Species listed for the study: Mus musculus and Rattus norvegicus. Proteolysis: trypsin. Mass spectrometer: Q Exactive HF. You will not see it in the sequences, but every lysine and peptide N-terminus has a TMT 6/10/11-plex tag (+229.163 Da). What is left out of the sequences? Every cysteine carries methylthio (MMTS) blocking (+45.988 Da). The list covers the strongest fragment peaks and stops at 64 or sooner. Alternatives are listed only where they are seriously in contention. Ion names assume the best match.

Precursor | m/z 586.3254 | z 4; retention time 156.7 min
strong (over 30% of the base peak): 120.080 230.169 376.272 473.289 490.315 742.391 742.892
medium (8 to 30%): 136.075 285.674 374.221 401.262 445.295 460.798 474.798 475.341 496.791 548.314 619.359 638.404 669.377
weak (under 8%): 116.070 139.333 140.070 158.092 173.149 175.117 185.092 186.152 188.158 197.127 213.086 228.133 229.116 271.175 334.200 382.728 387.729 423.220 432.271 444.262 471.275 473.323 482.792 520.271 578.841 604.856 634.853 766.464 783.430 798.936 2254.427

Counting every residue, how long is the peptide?
Length: 14 residues.

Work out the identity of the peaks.
120.080: Imm-F; 230.169: whole tag; 376.272: y1; 401.262: b3++; 444.262: b2; 473.289: y2-NH3; 474.798: b4++; 490.315: y2; 548.314: b5++; 604.856: b6++; 619.359: y3; 669.377: b7++; 783.430: b9++

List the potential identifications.
VDKFM(ox)IELDGTENK
Certainty: 99%
Other candidates: none

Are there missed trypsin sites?
Yes, 1: after K3.

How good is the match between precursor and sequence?
Error -3.5 ppm vs. calculated m/z 586.3275.